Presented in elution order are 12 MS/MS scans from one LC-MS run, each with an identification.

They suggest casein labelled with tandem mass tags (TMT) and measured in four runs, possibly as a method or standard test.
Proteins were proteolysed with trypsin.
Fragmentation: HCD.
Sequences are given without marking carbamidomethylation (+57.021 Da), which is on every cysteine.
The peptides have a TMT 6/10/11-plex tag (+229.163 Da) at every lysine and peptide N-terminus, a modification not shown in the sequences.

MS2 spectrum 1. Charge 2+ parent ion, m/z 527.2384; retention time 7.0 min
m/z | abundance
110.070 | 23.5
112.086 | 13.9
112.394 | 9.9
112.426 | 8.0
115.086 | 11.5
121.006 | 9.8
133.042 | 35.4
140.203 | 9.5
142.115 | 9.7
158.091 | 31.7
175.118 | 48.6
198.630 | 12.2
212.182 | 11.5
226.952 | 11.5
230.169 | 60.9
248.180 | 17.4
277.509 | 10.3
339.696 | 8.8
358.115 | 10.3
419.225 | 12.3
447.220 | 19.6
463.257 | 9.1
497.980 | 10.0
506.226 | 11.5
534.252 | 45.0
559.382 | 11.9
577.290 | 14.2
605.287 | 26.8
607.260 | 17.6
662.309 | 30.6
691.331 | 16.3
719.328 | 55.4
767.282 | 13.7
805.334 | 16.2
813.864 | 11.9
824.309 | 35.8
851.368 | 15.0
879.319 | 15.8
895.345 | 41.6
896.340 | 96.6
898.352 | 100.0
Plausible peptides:
1. GCSAGGCR (0.99)
Fragment annotation: 175.12 y1; 607.26 y6; 767.28 y7; 447.22 b2; 534.25 b3; 605.29 b4; 662.31 b5; 719.33 b6; 158.09 y1-NH3; 419.23 a2; 577.29 a4; 691.33 a6; 112.09 immonium R-NH3; 133.04 immonium C(cam); 230.17 intact tag

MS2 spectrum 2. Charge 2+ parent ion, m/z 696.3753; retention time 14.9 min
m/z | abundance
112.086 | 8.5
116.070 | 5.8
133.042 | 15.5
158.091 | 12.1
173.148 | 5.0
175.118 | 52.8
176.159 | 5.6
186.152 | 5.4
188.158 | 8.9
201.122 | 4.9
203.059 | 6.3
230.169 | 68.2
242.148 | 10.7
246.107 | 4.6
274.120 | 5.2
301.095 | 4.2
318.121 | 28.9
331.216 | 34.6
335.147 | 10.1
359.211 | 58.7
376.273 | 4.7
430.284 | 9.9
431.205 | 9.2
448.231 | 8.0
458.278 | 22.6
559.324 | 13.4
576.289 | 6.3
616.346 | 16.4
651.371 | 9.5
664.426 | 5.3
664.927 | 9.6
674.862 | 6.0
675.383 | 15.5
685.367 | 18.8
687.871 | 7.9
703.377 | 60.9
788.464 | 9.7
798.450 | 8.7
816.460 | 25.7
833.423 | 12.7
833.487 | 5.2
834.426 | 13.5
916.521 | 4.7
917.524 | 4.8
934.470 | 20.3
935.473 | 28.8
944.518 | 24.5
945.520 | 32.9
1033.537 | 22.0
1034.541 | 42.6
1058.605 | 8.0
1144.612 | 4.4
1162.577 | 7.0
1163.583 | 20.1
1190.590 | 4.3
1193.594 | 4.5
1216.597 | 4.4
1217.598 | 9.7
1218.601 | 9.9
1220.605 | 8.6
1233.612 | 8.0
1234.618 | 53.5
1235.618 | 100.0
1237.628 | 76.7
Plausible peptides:
1. EVTGSIQLCR (0.99)
Fragment annotation: 175.12 y1; 335.15 y2; 448.23 y3; 576.29 y4; 833.42 y7; 934.47 y8; 1033.54 y9; 359.21 b1; 458.28 b2; 559.32 b3; 616.35 b4; 703.38 b5; 816.46 b6; 944.52 b7; 158.09 y1-NH3; 318.12 y2-NH3; 431.21 y3-NH3; 685.37 b5-H2O; 798.45 b6-H2O; 331.22 a1; 430.28 a2; 675.38 a5; 788.46 a6; 916.52 a7; 201.12 int. VT; 242.15 int. IQ; 246.11 int. TGS; 274.12 int. LC; 112.09 immonium R-NH3; 133.04 immonium C(cam); 230.17 intact tag; 834.43 y7+i; 917.52 a7+i

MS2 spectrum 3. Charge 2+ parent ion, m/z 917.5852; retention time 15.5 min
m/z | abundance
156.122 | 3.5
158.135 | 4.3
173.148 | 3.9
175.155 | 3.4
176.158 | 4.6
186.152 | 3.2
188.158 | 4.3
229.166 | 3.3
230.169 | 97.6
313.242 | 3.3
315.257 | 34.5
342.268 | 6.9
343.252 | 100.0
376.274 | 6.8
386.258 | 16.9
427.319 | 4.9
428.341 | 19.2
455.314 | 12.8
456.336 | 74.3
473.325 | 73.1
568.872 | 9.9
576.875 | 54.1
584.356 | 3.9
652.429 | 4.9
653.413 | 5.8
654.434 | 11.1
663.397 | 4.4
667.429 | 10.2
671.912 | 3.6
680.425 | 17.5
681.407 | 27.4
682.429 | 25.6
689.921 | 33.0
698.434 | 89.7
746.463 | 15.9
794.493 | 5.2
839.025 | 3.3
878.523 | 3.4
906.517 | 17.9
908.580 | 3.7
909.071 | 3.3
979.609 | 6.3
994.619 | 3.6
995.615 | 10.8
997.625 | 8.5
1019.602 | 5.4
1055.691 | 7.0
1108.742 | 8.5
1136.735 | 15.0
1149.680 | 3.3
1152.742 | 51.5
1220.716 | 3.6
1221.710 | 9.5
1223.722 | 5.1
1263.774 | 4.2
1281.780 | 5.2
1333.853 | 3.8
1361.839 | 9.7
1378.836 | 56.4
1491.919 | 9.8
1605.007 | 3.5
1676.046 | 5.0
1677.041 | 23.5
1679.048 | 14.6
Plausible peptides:
1. LLPEPKPQPK (0.99)
Fragment annotation: 376.27 y1; 473.33 y2; 698.43 y4; 1055.69 y5; 1152.74 y6; 576.88 y6^2; 1281.78 y7; 1378.84 y8; 689.92 y8^2; 1491.92 y9; 746.46 y9^2; 343.25 b1; 456.34 b2; 682.43 b4; 1136.74 b6; 568.87 b6^2; 1361.84 b8; 455.31 y2-H2O; 584.36 y3-NH3; 680.43 y4-H2O; 681.41 y4-NH3; 1263.77 y7-H2O; 315.26 a1; 428.34 a2; 654.43 a4; 1108.74 a6; 1333.85 a8; 908.58 p-H2O^2; 909.07 p-NH3^2; 906.52 int. PEPKPQ; 230.17 intact tag

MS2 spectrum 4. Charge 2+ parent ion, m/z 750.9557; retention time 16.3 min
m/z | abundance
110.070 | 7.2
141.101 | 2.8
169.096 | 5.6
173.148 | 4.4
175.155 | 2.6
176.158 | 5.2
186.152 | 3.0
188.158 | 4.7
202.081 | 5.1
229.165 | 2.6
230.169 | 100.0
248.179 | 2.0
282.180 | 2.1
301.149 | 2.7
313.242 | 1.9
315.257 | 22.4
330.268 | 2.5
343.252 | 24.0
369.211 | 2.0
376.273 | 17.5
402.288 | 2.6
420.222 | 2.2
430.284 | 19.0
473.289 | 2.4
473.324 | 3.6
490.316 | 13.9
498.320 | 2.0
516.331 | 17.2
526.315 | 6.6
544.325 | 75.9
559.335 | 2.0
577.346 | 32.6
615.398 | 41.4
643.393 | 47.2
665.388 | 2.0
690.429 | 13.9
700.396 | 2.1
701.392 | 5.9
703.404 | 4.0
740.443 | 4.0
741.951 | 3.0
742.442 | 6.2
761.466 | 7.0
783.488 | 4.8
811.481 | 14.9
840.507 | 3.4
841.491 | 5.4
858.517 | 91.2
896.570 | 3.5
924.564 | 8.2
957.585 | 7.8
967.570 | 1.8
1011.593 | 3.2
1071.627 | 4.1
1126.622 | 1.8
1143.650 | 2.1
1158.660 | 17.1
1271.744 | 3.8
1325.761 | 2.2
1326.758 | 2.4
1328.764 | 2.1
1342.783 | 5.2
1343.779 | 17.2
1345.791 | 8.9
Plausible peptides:
1. ISNVPAISNK (0.99)
Fragment annotation: 376.27 y1; 490.32 y2; 577.35 y3; 690.43 y4; 761.47 y5; 858.52 y6; 957.59 y7; 1071.63 y8; 1158.66 y9; 343.25 b1; 430.28 b2; 544.33 b3; 643.39 b4; 740.44 b5; 811.48 b6; 924.56 b7; 1011.59 b8; 473.29 y2-NH3; 559.34 y3-H2O; 840.51 y6-H2O; 841.49 y6-NH3; 526.32 b3-H2O; 315.26 a1; 402.29 a2; 516.33 a3; 615.40 a4; 783.49 a6; 896.57 a7; 741.95 p-H2O^2; 742.44 p-NH3^2; 141.10 int. PA-CO; 169.10 int. PA; 202.08 int. SN; 282.18 int. PAI; 301.15 int. SNV; 369.21 int. PAIS; 230.17 intact tag

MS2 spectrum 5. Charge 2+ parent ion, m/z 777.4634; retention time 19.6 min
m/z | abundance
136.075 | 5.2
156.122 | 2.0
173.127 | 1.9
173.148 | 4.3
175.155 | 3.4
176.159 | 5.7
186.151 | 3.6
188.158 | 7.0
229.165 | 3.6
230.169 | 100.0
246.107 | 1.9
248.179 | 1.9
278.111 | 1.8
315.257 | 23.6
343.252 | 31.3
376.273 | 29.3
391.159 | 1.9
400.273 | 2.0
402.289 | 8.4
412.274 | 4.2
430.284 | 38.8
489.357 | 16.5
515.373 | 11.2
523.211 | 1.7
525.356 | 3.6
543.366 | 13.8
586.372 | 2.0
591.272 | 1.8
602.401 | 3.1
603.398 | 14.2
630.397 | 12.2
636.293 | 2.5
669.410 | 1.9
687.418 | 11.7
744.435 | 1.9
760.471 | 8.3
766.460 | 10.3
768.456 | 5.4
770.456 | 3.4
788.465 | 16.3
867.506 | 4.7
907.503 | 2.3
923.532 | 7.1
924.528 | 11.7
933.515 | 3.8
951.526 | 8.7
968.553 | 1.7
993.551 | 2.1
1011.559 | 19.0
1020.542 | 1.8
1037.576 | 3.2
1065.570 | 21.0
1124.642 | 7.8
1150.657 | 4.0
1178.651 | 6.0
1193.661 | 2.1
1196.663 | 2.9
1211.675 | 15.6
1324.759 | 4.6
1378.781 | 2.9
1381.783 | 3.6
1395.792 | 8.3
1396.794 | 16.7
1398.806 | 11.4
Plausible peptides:
1. LSISGTYNLK (0.99)
Fragment annotation: 376.27 y1; 489.36 y2; 603.40 y3; 766.46 y4; 867.51 y5; 924.53 y6; 1011.56 y7; 1124.64 y8; 1211.68 y9; 343.25 b1; 430.28 b2; 543.37 b3; 630.40 b4; 687.42 b5; 788.47 b6; 951.53 b7; 1065.57 b8; 1178.65 b9; 586.37 y3-NH3; 907.50 y6-NH3; 993.55 y7-H2O; 1193.66 y9-H2O; 412.27 b2-H2O; 525.36 b3-H2O; 669.41 b5-H2O; 770.46 b6-H2O; 933.52 b7-H2O; 315.26 a1; 402.29 a2; 515.37 a3; 602.40 a4; 760.47 a6; 923.53 a7; 1037.58 a8; 1150.66 a9; 768.46 p-H2O^2; 246.11 int. SGT; 278.11 int. YN; 136.08 immonium Y; 230.17 intact tag

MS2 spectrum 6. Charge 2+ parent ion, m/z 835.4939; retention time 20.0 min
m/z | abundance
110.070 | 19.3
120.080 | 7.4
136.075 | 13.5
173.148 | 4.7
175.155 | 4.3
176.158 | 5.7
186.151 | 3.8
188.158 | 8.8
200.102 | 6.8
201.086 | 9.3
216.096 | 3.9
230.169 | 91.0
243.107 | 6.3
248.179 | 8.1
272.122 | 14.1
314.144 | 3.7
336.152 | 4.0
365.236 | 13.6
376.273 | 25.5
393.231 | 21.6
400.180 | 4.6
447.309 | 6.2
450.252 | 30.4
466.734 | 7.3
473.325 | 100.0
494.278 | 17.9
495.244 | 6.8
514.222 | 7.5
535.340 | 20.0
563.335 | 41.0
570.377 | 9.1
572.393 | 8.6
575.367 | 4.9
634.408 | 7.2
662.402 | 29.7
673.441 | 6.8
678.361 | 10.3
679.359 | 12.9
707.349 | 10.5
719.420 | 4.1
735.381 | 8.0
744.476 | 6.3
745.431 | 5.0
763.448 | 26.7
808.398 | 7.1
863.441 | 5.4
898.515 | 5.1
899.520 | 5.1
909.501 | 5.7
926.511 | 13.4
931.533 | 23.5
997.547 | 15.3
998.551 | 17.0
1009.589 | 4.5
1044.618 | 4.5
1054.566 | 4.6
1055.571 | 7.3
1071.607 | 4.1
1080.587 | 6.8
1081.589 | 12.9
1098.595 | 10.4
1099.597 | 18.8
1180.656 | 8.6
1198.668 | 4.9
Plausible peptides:
1. YGLVTYATVPK (0.99)
Fragment annotation: 376.27 y1; 473.33 y2; 572.39 y3; 673.44 y4; 744.48 y5; 393.23 b1; 450.25 b2; 563.34 b3; 662.40 b4; 763.45 b5; 926.51 b6; 997.55 b7; 1098.60 b8; 1080.59 b8-H2O; 365.24 a1; 535.34 a3; 634.41 a4; 898.52 a6; 336.15 int. TYA; 136.08 immonium Y; 230.17 intact tag; 899.52 a6+i; 998.55 b7+i

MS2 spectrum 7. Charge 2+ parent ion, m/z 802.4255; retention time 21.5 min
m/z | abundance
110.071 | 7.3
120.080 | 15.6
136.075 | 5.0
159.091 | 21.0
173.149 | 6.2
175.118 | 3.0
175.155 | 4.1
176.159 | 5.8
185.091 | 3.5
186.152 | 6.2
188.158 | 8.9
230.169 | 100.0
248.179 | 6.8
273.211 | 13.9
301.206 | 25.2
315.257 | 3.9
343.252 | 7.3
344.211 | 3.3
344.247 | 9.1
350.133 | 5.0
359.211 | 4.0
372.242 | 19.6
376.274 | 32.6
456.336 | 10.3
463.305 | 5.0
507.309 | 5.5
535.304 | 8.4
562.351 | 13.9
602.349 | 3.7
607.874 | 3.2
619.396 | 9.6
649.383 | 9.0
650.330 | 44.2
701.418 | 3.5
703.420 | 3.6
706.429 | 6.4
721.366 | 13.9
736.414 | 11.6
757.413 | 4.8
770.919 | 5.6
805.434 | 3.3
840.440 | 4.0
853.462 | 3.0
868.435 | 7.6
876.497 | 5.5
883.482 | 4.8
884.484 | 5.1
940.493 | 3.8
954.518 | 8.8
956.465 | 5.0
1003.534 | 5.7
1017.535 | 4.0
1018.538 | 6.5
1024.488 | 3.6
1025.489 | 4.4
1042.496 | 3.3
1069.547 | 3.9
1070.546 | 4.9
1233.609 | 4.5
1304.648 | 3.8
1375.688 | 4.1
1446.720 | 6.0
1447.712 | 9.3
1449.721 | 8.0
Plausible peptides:
1. AAYDAFSSWK (0.99)
Fragment annotation: 376.27 y1; 562.35 y2; 649.38 y3; 736.41 y4; 883.48 y5; 954.52 y6; 1069.55 y7; 301.21 b1; 372.24 b2; 535.30 b3; 650.33 b4; 721.37 b5; 868.44 b6; 1042.50 b8; 1024.49 b8-H2O; 273.21 a1; 344.25 a2; 507.31 a3; 840.44 a6; 350.13 int. AYD; 120.08 immonium F; 136.08 immonium Y; 159.09 immonium W; 230.17 intact tag; 884.48 y5+i; 1025.49 b8-H2O+i; 1070.55 y7+i

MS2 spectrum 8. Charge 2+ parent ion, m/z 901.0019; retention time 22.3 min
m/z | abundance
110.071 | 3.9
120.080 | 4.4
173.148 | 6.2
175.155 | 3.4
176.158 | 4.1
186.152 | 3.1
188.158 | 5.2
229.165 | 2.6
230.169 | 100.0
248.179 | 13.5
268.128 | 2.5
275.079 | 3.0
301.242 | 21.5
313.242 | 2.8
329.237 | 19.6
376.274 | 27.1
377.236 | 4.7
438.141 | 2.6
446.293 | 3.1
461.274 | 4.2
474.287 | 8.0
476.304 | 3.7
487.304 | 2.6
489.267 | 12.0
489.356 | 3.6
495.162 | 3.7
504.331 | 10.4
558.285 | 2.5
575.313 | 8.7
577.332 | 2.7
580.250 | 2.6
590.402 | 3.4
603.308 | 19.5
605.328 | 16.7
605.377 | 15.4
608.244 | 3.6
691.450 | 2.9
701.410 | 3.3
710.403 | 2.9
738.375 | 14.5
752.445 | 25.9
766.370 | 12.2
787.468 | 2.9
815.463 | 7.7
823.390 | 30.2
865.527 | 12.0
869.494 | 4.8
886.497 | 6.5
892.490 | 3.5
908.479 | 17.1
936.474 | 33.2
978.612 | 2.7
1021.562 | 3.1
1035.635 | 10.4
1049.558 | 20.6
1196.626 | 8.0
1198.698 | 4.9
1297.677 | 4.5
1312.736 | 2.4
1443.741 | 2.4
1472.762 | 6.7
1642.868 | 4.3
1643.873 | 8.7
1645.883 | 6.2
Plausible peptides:
1. VCNYGLIFTQK (0.99)
Fragment annotation: 376.27 y1; 504.33 y2; 605.38 y3; 752.45 y4; 865.53 y5; 978.61 y6; 1035.64 y7; 1198.70 y8; 1312.74 y9; 1472.76 y10; 329.24 b1; 489.27 b2; 603.31 b3; 766.37 b4; 823.39 b5; 936.47 b6; 1049.56 b7; 1196.63 b8; 1297.68 b9; 487.30 y2-NH3; 301.24 a1; 461.27 a2; 575.31 a3; 738.38 a4; 908.48 a6; 1021.56 a7; 892.49 p-NH3^2; 275.08 int. CN; 438.14 int. CNY; 495.16 int. CNYG; 120.08 immonium F; 230.17 intact tag

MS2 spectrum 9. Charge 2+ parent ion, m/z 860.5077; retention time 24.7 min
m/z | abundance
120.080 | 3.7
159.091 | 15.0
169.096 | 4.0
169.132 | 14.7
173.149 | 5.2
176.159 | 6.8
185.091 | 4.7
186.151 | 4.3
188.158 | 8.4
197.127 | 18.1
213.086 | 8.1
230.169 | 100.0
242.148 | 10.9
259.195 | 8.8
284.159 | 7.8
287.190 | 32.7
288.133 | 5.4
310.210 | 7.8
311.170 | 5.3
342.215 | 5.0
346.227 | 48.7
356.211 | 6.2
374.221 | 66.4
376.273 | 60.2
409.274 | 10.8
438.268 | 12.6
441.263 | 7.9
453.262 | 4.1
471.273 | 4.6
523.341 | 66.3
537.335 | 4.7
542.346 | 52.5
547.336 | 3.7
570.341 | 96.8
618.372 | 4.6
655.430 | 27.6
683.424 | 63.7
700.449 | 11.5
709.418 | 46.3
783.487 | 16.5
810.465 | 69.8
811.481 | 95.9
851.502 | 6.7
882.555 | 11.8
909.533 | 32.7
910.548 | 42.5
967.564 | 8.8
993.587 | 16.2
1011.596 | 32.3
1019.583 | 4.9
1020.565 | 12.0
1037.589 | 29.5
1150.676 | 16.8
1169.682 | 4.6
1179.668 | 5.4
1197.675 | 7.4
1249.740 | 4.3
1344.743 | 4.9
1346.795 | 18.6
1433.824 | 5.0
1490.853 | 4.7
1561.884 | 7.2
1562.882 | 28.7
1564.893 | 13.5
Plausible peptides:
1. GSPVIQVTWFK (0.99)
Fragment annotation: 376.27 y1; 523.34 y2; 709.42 y3; 810.47 y4; 909.53 y5; 1037.59 y6; 1150.68 y7; 1249.74 y8; 1346.80 y9; 1433.82 y10; 287.19 b1; 374.22 b2; 471.27 b3; 570.34 b4; 683.42 b5; 811.48 b6; 910.55 b7; 1011.60 b8; 1197.68 b9; 1344.74 b10; 1019.58 y6-H2O; 1020.57 y6-NH3; 356.21 b2-H2O; 453.26 b3-H2O; 993.59 b8-H2O; 1179.67 b9-H2O; 259.20 a1; 346.23 a2; 542.35 a4; 655.43 a5; 783.49 a6; 882.56 a7; 1169.68 a9; 851.50 p-H2O^2; 169.13 int. PV-CO; 185.09 int. SP; 197.13 int. PV; 242.15 int. IQ; 284.16 int. SPV; 288.13 int. TW; 310.21 int. PVI; 438.27 int. PVIQ; 537.34 int. PVIQV; 120.08 immonium F; 159.09 immonium W; 230.17 intact tag

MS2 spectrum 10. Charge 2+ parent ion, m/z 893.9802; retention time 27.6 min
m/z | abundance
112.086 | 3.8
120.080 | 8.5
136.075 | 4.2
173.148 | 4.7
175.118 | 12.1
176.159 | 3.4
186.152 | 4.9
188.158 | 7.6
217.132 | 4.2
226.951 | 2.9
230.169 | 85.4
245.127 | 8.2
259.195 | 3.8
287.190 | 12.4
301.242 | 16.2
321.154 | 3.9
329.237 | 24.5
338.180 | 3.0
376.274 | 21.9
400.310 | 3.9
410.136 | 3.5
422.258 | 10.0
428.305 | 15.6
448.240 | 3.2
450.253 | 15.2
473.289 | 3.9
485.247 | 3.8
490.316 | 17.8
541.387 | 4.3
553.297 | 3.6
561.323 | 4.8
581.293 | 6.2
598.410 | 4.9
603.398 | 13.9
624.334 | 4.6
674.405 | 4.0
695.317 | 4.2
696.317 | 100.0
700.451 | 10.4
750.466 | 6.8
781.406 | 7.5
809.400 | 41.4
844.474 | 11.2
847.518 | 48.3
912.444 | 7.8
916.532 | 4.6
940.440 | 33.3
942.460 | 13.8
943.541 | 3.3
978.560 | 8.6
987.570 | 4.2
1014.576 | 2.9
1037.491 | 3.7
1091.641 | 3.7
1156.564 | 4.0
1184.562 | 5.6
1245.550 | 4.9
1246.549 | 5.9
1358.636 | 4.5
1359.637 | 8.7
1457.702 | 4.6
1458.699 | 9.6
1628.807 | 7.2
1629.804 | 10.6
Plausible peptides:
1. GYMDLMPFINK (0.99)
Fragment annotation: 376.27 y1; 490.32 y2; 603.40 y3; 750.47 y4; 847.52 y5; 978.56 y6; 1091.64 y7; 287.19 b1; 450.25 b2; 581.29 b3; 696.32 b4; 809.40 b5; 940.44 b6; 1037.49 b7; 1184.56 b8; 473.29 y2-NH3; 259.20 a1; 422.26 a2; 553.30 a3; 781.41 a5; 912.44 a6; 1156.56 a8; 217.13 int. PF-CO; 245.13 int. PF; 410.14 int. YMD; 120.08 immonium F; 136.08 immonium Y; 230.17 intact tag
Likely co-fragmented peptide: VVIGMDVAASEFYR, charge 2, m/z 893.47; its peaks: 175.12 y1; 338.18 y2; 428.31 b2; 485.25 y3; 541.39 b3; 598.41 b4; 844.47 b6; 942.46 y8; 943.54 b7; 1014.58 b8; 1245.55 y11; 1358.64 y12; 1457.70 y13

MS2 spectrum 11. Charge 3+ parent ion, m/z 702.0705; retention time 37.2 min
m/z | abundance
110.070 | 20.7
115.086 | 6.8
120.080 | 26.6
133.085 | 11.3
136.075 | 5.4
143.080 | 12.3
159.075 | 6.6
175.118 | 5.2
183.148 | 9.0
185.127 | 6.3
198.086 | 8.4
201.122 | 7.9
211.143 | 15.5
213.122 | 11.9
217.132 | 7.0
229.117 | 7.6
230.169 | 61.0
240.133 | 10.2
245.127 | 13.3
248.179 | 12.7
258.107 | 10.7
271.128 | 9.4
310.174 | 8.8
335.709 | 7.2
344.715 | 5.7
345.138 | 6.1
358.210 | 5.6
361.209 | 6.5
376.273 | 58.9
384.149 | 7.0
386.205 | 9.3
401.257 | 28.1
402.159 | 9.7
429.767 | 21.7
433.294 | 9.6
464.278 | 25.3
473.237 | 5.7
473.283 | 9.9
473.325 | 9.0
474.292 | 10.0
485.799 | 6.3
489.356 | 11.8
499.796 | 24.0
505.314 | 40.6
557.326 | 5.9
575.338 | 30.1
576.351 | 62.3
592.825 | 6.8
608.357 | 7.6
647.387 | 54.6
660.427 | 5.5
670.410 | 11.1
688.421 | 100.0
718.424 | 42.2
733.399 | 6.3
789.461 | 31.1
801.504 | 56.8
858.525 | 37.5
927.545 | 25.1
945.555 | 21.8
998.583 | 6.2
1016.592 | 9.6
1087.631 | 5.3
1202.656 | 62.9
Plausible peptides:
1. MLTLLGSAADIAAAAEK (0.99)
Fragment annotation: 376.27 y1; 505.31 y2; 576.35 y3; 647.39 y4; 718.42 y5; 789.46 y6; 361.21 b1; 474.29 b2; 575.34 b3; 688.42 b4; 801.50 b5; 858.53 b6; 945.56 b7; 1016.59 b8; 1087.63 b9; 1202.66 b10; 557.33 b3-H2O; 670.41 b4-H2O; 927.55 b7-H2O; 998.58 b8-H2O; 660.43 a4; 115.09 int. AA-CO; 143.08 int. AA; 159.08 int. SA; 185.13 int. IA; 201.12 int. DI-CO; 229.12 int. DI; 258.11 int. AAD; 345.14 int. SAAD; 230.17 intact tag

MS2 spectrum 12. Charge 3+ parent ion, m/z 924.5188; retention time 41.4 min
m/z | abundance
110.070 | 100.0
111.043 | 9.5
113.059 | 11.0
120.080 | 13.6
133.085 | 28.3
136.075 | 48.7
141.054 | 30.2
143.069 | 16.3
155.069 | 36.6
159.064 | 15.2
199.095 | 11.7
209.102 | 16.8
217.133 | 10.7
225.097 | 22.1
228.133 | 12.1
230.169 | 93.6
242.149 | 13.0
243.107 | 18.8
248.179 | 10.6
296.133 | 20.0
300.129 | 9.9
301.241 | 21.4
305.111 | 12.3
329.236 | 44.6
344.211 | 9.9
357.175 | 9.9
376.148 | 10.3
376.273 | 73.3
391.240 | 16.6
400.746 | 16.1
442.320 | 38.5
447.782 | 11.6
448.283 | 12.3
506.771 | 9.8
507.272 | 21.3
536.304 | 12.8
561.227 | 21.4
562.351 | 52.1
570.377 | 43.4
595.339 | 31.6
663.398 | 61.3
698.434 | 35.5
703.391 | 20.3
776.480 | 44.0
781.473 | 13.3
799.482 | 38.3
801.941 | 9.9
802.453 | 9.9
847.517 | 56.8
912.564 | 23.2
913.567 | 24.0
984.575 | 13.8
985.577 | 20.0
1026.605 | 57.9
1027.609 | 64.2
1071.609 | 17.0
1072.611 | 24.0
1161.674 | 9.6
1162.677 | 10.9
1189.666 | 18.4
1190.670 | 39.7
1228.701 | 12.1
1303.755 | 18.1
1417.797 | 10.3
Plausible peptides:
1. VLQQTLNYINQGVSHALTWK (0.99)
Fragment annotation: 376.27 y1; 562.35 y2; 663.40 y3; 776.48 y4; 847.52 y5; 984.58 y6; 1071.61 y7; 536.30 y7^2; 329.24 b1; 442.32 b2; 570.38 b3; 698.43 b4; 799.48 b5; 912.56 b6; 1026.61 b7; 1189.67 b8; 781.47 b5-H2O; 301.24 a1; 1161.67 a8; 209.10 int. HA; 225.10 int. SH; 228.13 int. LN; 242.15 int. LQ; 243.11 int. NQ; 296.13 int. SHA; 300.13 int. NQG; 110.07 immonium H; 136.08 immonium Y; 230.17 intact tag; 913.57 b6+i; 1027.61 b7+i; 1162.68 a8+i